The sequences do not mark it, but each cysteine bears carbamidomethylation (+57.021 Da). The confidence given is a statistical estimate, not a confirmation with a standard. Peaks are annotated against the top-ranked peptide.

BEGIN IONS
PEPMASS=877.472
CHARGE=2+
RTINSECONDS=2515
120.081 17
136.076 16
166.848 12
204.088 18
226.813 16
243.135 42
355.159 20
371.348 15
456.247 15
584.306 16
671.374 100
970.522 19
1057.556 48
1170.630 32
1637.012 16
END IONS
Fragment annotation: 243.135 (b_2); 456.247 (b_4); 584.306 (b_5); 671.374 (y_6); 970.522 (y_9); 1057.556 (y_10); 1170.630 (y_11)
Top candidate: LEVNQLSGEIPQELGK
Posterior probability: 90%
Runners-up: none in contention
Modifications: none
Molecular formula: C76H128N20O27
Theoretical neutral mass: 1752.9258 Da
Matched intensity: 68%
Backbone bonds with an ion: 6 of 15
Stretches of unproven order: L1-E2, V3-N4, G8-I10, P11-K16

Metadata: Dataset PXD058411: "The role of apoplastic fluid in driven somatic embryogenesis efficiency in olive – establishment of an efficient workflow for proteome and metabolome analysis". organism=Olea europaea subsp. europaea. Conditioned medium centrifuged, filtered (0.45/0.22 µm), lyophilized, TCA/acetone precipitated (or loaded directly), S-Trap trypsin digestion, C18 StageTip cleanup; nanoLC on 50 cm C18, 90 min gradient, Orbitrap Exploris 240 positive DDA top20 HCD. Sample details: strain: cultivar Galega vulgar, embryogenic line; material: conditioned culture medium (secretome). The enzyme used for digestion was trypsin. Spectra from Orbitrap Exploris 240.